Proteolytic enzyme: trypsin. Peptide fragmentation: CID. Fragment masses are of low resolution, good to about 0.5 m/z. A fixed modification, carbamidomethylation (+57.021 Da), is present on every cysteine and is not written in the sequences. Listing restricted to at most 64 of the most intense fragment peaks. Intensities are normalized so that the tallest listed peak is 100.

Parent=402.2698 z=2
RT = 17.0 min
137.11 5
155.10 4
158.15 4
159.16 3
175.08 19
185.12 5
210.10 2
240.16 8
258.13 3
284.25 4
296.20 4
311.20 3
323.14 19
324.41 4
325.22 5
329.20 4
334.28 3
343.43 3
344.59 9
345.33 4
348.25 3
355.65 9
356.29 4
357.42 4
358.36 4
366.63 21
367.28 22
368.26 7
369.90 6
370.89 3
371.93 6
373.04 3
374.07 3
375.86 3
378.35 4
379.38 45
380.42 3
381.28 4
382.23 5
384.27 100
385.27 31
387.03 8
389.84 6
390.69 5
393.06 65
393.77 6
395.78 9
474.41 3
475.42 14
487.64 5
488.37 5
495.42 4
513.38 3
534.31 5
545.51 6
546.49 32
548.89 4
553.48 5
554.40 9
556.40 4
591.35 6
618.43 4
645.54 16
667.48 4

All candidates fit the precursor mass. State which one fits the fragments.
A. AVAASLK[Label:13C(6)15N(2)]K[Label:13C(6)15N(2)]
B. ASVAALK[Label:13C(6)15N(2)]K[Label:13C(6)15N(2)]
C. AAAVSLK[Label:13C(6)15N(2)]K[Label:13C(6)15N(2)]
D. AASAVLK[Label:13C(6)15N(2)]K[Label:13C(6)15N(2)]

Choice B, ASVAALK[Label:13C(6)15N(2)]K[Label:13C(6)15N(2)]. b and y ions matched in the spectrum: 4 for A, 11 for B, 5 for C and 4 for D.

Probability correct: 99%
What each peak is: 155.10 = y1 | 475.42 = y4 | 546.49 = y5 | 645.54 = y6 | 258.13 = b3 | 329.20 = b4 | 513.38 = b6 | 240.16 = b3-18 | 311.20 = b4-18 | 382.23 = b5-18 | 495.42 = b6-18 | 393.06 = precursor-18^2